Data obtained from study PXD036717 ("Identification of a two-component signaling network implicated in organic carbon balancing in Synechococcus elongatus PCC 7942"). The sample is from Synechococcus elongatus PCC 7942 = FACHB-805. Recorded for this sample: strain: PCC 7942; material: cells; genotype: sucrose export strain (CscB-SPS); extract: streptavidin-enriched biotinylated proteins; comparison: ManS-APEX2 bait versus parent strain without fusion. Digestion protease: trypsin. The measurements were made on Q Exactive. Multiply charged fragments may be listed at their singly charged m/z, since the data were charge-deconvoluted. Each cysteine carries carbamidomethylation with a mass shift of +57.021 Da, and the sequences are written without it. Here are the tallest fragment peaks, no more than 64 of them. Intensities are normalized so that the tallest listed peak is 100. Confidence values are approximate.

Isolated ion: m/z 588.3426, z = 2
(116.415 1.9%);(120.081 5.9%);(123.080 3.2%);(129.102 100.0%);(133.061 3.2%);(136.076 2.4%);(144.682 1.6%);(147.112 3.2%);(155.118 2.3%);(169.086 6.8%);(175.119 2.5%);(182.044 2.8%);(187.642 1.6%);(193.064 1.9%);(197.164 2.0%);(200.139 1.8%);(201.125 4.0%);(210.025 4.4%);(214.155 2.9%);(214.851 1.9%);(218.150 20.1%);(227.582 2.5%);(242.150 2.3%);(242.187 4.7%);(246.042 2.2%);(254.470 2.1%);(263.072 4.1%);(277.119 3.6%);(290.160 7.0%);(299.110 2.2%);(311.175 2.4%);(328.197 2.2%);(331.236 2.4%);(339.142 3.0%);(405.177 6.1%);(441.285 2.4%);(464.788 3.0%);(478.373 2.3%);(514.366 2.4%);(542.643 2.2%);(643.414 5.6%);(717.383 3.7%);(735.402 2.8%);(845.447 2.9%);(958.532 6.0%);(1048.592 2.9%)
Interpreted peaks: 218.150 is y2 +KA; 331.236 is y3 +L; 735.402 is y6 +FEQ; 200.139 is b2 +KA; 328.197 is b3 +Q; 441.285 is b4 +I; 717.383 is b6 +FE; 845.447 is b7 +Q; 958.532 is b8 +L; 201.125 is y2-NH3; 311.175 is b3-NH3; 405.177 is FEQ internal; 120.081 is imm F
Candidate sequences:
- KAQIFEQLKA, 0.99
Modifications: none | Chemical formula: C54H90N14O15 | Theoretical neutral mass: 1174.6710 Da | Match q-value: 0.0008 | Species: Synechococcus elongatus | Precursor neutral mass: 1174.671 Da | Order taken from the database: K1-A2, F5-E6, K9-A10